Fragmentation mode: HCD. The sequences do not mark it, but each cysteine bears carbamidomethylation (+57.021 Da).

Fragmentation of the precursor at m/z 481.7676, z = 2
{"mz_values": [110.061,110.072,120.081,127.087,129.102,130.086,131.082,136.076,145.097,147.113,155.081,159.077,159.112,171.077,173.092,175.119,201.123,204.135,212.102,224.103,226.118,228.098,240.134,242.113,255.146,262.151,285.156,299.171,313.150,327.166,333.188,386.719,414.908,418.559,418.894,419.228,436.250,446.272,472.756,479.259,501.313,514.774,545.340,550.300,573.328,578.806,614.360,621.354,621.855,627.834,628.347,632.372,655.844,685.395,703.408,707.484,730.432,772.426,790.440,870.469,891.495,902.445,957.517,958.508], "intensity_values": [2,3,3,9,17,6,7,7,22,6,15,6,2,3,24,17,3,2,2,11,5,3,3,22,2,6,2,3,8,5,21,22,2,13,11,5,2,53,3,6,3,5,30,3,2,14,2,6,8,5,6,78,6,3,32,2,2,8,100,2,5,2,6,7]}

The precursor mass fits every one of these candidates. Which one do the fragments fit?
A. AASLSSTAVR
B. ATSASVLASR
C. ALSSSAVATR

The answer is B.

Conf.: 99%
Peak labels: 175.12 is y1 | 262.15 is y2 | 333.19 is y3 | 446.27 is y4 | 545.34 is y5 | 632.37 is y6 | 703.41 is y7 | 790.44 is y8 | 891.50 is y9 | 173.09 is b2 | 614.36 is y6-18 | 685.40 is y7-18 | 772.43 is y8-18 | 386.72 is y8-18^2 | 155.08 is b2-18 | 242.11 is b3-18 | 313.15 is b4-18 | 145.10 is a2 | 131.08 is internal SA-28 | 159.08 is internal SA